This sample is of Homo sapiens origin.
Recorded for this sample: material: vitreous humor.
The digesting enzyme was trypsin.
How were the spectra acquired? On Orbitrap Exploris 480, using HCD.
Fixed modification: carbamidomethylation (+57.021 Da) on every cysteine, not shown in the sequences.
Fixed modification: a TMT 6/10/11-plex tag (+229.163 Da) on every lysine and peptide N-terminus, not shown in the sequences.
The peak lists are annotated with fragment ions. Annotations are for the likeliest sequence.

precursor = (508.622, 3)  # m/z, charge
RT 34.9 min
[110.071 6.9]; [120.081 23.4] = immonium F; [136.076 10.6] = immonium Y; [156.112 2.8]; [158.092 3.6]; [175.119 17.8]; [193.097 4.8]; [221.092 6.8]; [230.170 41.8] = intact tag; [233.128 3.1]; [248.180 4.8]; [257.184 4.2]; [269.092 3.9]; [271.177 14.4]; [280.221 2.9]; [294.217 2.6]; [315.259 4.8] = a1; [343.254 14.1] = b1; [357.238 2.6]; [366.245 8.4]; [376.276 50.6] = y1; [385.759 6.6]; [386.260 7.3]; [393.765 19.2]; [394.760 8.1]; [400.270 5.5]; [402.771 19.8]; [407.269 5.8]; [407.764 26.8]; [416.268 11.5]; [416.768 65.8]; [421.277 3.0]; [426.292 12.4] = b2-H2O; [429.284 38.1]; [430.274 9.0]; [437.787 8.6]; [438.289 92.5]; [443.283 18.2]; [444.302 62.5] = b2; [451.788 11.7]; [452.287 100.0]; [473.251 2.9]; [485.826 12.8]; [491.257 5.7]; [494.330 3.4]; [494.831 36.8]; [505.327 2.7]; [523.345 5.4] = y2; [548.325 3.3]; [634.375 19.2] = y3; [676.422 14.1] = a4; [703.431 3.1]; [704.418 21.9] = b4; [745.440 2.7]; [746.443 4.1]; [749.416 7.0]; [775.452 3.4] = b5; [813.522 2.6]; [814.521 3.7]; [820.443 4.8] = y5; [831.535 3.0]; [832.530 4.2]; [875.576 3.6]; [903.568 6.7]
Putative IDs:
1. LTPYADE(-h2o)FK, 70%
2. LTPYAD(-h2o)EFK, 15%
Source protein: Apolipoprotein A-IV (APOA4, P06727) | Protein's organism: Homo sapiens | Neutral mass: 1522.844 Da